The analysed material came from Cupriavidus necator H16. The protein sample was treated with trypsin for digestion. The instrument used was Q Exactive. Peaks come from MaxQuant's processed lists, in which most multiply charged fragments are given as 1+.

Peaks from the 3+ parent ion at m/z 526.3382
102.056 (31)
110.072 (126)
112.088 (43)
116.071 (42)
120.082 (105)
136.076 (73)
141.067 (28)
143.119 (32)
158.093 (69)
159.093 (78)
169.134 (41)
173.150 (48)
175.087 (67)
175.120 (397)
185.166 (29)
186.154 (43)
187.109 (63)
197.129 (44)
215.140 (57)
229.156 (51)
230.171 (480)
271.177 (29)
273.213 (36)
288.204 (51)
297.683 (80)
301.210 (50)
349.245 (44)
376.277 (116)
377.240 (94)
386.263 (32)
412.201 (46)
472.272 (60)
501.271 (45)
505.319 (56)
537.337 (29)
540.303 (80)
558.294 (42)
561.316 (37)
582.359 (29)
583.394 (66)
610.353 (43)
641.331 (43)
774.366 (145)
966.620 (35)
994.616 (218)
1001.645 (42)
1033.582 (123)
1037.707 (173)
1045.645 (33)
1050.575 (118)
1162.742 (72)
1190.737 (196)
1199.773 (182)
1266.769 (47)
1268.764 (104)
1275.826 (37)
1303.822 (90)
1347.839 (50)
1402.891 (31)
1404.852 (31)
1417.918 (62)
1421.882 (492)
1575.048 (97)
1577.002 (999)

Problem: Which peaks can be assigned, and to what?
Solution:
| m/z | ion |
|---|---|
| 175.120 | y1 |
| 583.394 | y5 |
| 1037.707 | y7 |
| 377.240 | b1 |
| 540.303 | b2 |
| 994.616 | b4 |
| 1190.737 | b6 |
| 1303.822 | b7 |
| 1402.891 | b8 |
| 158.093 | y1-NH3 |
| 537.337 | b5-H2O^2 |
| 349.245 | a1 |
| 966.620 | a4 |
| 1162.742 | a6 |
| 1275.826 | a7 |
| 1577.002 | p |
| 112.088 | imm. R-NH3 |
| 120.082 | imm. F |
| 136.076 | imm. Y |
| 230.171 | whole tag |

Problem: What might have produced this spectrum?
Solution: [TMT6plex]-FYPK[TMT6plex]PVIVR
Assignment confidence: high, 98%